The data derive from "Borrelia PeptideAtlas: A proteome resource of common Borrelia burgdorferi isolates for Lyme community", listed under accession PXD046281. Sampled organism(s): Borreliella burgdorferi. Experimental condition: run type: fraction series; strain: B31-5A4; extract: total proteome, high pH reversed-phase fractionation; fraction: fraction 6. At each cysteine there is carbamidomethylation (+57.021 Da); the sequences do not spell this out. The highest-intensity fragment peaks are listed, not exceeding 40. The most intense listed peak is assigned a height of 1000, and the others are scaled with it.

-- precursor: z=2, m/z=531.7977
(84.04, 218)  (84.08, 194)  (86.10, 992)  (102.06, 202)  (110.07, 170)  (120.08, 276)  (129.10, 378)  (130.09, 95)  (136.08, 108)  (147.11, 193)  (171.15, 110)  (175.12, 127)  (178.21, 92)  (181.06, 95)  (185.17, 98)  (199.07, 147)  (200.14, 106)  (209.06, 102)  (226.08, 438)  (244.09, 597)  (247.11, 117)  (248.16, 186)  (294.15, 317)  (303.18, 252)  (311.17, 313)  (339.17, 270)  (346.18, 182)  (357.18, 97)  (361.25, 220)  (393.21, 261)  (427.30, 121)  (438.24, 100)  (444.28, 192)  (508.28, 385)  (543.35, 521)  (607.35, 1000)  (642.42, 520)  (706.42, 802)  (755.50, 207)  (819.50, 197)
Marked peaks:
- 84.04: imm E-H2O
- 84.08: imm K-NH3
- 86.10: imm L/I
- 102.06: a(1)
- 129.10: y(1)-H2O
- 130.09: y(1)-NH3
- 147.11: y(1)
- 226.08: b(2)-H2O
- 244.09: b(2)
- 247.11: VM[Oxidation] internal
- 248.16: y(2)
- 339.17: b(3)-H2O
- 346.18: VVM[Oxidation] internal
- 357.18: b(3)
- 361.25: y(3)
- 438.24: b(4)-H2O
- 444.28: y(4)-CH4SO
- 508.28: y(4)
- 543.35: y(5)-CH4SO
- 607.35: y(5)
- 642.42: y(6)-CH4SO
- 706.42: y(6)
- 755.50: y(7)-CH4SO
- 819.50: y(7)
Suggested sequence: ENIVVM[Oxidation]LTK (confident, 99%)
PTMs: oxidation on M6
Molecular formula: C46H83N11O15S
Error: +1.7 ppm
Intensity explained: 75%
Bond coverage: 7 of 8
Stretches of unproven order: E1-N2